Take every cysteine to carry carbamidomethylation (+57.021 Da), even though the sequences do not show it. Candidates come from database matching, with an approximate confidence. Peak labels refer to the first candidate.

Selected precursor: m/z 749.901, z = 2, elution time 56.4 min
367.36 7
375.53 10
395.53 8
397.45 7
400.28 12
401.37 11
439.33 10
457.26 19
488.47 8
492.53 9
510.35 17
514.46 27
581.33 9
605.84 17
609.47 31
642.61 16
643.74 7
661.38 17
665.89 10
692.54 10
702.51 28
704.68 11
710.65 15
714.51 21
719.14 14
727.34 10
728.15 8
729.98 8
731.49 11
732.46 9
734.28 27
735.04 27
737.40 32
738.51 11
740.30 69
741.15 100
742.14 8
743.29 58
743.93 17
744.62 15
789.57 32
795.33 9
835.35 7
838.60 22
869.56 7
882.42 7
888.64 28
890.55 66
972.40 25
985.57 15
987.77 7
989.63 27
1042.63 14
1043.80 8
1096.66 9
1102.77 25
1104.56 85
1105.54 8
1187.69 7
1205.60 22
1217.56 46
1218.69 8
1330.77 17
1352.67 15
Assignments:
y3 457.26
y4 514.46
y5 661.38
y6 789.57
y7 890.55
y8 989.63
y9 1104.56
y10 1217.56
y11 1330.77
y11++ 665.89
y12++ 714.51
b5 510.35
b6 609.47
b7 710.65
b8 838.60
b9 985.57
b10 1042.63
b11 1205.60
b12 1352.67
y3-H2O 439.33
b5-H2O 492.53
b7-H2O 692.54
b11-H2O 1187.69
a4 367.36
p-H2O++ 741.15
b10 13C 1043.80
y9 13C 1105.54
y10 13C 1218.69
Putative peptide: APLLDVTQFGYFK
How sure: medium, 75%
Not ruled out: APLIDVTQFGYFK [very low, 25%]
Leucine and isoleucine cannot be told apart here.

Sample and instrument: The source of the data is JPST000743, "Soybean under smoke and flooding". Cleaved with trypsin. Tandem mass spectra were obtained on LTQ Orbitrap. MS2 resolution: low (0.5 m/z tolerance).